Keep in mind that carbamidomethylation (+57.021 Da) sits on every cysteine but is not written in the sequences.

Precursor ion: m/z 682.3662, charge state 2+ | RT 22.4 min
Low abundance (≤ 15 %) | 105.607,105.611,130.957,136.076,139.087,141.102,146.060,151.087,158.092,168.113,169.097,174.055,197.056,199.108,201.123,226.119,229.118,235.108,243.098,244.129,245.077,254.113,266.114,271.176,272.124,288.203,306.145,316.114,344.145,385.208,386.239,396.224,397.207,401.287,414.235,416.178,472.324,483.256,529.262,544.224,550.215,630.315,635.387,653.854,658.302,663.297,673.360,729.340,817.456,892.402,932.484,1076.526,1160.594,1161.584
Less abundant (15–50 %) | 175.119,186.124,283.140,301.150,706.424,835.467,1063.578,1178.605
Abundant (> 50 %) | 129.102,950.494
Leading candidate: GKDIDEAYAILR, 99%
PTMs: none; Monoisotopic mass: 1362.7143 Da; Matched intensity: 72%; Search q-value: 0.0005; Source protein: Large ribosomal subunit protein uL22 (rplV, A3DJH7); Taxon: Acetivibrio thermocellus; Neutral mass: 1362.718 Da; Stretches of unproven order: none
Fragment ions: imm(Y) at 136.076, y1-NH3 at 158.092, b2-H2O at 168.113, b2-NH3 at 169.097, y1 at 175.119, b2 at 186.124, internal DI-CO at 201.123, internal DI at 229.118, internal AY at 235.108, internal KD at 244.129, internal DE at 245.077, y2-NH3 at 271.176, b3-H2O at 283.140, y2 at 288.203, b3 at 301.150, internal AYA at 306.145, internal DEA at 316.114, internal DID at 344.145, a4 at 386.239, b4-H2O at 396.224, b4-NH3 at 397.207, y3 at 401.287, b4 at 414.235, y4 at 472.324, b5 at 529.262, y5 at 635.387, y11++ at 653.854, b6 at 658.302, prec-H2O++ at 673.360, y6 at 706.424, b7 at 729.340, y7-H2O at 817.456, y7 at 835.467, b8 at 892.402, y8-H2O at 932.484, y8 at 950.494, y9 at 1063.578, b10 at 1076.526, y10-H2O at 1160.594, y10-NH3 at 1161.584, y10 at 1178.605

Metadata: Conditions of this sample: organism: SEM1b microbial consortium (Ruminiclostridium thermocellum, Coprothermobacter proteolyticus, Methanothermobacter thermautotrophicus and others); material: cells from culture; medium: spruce cellulose medium; time: 13 h. The peptides result from digestion with trypsin. Acquired on Q Exactive with HCD.